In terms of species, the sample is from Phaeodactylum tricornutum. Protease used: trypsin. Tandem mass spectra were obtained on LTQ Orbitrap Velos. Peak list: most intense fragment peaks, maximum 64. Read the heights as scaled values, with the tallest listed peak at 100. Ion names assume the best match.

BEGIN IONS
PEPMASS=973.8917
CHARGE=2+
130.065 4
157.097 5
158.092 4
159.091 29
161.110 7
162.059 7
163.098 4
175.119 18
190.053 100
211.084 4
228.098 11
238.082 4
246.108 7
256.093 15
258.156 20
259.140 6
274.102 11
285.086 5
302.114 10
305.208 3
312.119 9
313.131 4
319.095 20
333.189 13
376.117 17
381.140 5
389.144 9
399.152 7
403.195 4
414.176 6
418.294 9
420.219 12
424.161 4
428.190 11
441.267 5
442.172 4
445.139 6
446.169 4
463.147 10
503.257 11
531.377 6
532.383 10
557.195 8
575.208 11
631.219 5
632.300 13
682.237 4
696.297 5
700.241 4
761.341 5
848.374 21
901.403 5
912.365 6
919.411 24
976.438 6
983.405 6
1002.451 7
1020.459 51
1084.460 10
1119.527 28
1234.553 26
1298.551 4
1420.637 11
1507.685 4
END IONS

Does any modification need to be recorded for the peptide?
Yes, the following: acetylation on the N-terminus, oxidation on M1 and oxidation on M13.

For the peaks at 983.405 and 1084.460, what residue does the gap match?
For a gap of 101.055, the match is threonine (T), with residue mass 101.048.

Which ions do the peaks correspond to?
mz,ion
175.119,y1
333.189,y3
420.219,y4
696.297,y6
912.365,y8
983.405,y9
1084.460,y10
1298.551,y12
190.053,b1
319.095,b2
376.117,b3
463.147,b4
158.092,y1-NH3
258.156,y2-H2O
259.140,y2-NH3
403.195,y4-NH3
503.257,y5-CH4SO
632.300,y6-CH4SO
761.341,y7-CH4SO
848.374,y8-CH4SO
919.411,y9-CH4SO
1020.459,y10-CH4SO
1119.527,y11-CH4SO
1234.553,y12-CH4SO
1420.637,y13-CH4SO
312.119,b3-CH4SO
399.152,b4-CH4SO
445.139,b4-H2O
631.219,b5-H2O
162.059,a1
228.098,internal SGT-H2O
246.108,internal SGT
256.093,internal EGS-H2O
274.102,internal EGS
302.114,internal WD
389.144,internal SWD
446.169,internal GSWD
159.091,W immonium

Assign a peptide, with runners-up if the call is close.
(ac)-M(ox)EGSWDVTASEEM(ox)SGTR
Chance of being right: 0.99
Other contenders: none close